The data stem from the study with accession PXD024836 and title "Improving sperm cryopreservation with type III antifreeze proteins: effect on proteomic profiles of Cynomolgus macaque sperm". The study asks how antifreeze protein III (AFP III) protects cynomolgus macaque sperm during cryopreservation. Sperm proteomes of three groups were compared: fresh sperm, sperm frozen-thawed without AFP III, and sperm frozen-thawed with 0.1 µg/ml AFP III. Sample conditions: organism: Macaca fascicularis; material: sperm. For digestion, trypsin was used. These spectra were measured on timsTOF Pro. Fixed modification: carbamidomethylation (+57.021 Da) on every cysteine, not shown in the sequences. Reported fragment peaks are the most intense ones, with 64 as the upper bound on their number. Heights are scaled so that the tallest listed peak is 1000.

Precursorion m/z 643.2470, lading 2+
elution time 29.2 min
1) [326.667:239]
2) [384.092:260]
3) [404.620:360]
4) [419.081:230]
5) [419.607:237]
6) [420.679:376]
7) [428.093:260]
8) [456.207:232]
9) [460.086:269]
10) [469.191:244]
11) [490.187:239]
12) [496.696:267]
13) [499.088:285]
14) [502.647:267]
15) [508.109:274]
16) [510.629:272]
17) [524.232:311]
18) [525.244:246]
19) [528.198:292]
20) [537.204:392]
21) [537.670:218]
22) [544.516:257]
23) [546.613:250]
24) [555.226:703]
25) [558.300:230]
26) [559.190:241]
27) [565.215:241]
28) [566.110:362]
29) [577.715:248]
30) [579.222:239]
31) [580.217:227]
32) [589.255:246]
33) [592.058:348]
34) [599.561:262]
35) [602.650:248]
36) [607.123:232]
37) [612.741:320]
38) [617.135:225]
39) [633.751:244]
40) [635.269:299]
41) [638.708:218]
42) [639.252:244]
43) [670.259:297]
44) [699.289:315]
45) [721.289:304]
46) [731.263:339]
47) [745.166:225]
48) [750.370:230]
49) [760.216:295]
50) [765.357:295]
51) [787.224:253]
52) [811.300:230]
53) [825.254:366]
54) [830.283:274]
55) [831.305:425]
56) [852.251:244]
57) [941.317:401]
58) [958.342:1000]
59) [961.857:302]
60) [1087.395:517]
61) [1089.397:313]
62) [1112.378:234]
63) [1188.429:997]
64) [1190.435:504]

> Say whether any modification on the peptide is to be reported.
Nope.

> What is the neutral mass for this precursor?
From (m/z − 1.00728) × 2 we get 1284.479 Da.

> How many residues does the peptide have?
10 residues long.

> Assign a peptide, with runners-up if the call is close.
1. PTEQCDCGYR (0.99)

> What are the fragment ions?
456.207 (b4) | 555.226 (y4) | 670.259 (y5) | 731.263 (b6) | 830.283 (y6) | 941.317 (y7-NH3) | 958.342 (y7) | 1087.395 (y8) | 1188.429 (y9)

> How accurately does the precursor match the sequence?
From the calculated m/z, 643.2504, an error of -5.3 ppm follows.

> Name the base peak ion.
It is y7 at m/z 958.342: the last 7 residues (QCDCGYR), charge 1+.

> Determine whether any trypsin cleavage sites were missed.
The peptide contains none.

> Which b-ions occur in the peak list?
b4 and b6.